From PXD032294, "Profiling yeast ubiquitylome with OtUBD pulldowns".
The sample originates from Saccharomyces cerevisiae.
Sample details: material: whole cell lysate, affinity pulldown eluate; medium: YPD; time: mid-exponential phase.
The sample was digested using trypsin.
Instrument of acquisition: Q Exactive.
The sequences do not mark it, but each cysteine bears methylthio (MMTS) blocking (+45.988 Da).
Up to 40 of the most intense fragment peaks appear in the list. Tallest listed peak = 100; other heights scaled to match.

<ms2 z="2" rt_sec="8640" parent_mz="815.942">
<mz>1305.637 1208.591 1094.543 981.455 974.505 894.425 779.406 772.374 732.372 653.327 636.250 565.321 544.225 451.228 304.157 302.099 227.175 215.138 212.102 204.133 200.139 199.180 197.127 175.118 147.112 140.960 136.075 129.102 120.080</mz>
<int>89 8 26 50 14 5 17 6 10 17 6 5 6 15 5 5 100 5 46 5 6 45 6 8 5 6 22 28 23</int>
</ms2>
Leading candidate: LLVPNLSDNTIFER 99%
Mods: none; Formula: C73H119N19O23; Monoisotopic mass: 1629.8726 Da; Bonds covered: 10 of 13; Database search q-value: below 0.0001; Protein's organism: Saccharomyces cerevisiae; Order not fixed by the main ion series: N9-I11
Fragment annotation: imm F at 120.080, y1 at 175.118, int VP at 197.127, a2 at 199.180, int PN at 212.102, int TI at 215.138, b2 at 227.175, y2 at 304.157, y3 at 451.228, y11++ at 653.327, y6 at 779.406, y7 at 894.425, y8 at 981.455, y9 at 1094.543, y10 at 1208.591, y11 at 1305.637